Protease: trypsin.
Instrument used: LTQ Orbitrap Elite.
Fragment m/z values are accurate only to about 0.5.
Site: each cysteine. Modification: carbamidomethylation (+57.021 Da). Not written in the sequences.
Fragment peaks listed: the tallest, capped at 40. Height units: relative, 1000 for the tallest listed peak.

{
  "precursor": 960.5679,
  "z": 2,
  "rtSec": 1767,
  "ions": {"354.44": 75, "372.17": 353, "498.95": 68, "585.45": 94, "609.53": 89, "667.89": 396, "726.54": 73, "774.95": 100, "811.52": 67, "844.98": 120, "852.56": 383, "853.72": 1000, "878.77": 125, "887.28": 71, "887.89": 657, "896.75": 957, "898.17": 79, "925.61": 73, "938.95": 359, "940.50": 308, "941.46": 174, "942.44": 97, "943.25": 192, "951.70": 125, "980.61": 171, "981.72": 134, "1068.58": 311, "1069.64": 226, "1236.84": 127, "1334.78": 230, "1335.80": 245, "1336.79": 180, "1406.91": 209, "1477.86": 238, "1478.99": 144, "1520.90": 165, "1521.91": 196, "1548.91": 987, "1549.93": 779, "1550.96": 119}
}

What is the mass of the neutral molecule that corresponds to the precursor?
A neutral mass of 1919.121 Da follows from (m/z − 1.00728) × 2.

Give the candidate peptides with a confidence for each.
TIPITREEKPAVAAAPKK - secure, 99%

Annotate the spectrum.
853.72 y16++, 1548.91 b15, 1549.93 b15 13C, 852.56 y9, 372.17 y3, 1068.58 b9, 940.50 b8, 1335.80 b12, 1477.86 b14, 1069.64 b9 13C, 1406.91 b13, 1336.79 b12 13C, 941.46 b8 13C, 980.61 y10, 1520.90 a15, 1478.99 b14 13C, 981.72 y10 13C, 1236.84 b11, 951.70 parent-H2O++, 774.95 b15++, 585.45 y6, 354.44 y3-H2O, 811.52 b7

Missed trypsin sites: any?
It contains 2, located after R6 and K17.

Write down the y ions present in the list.
y3, y6, y9, y10 and y16.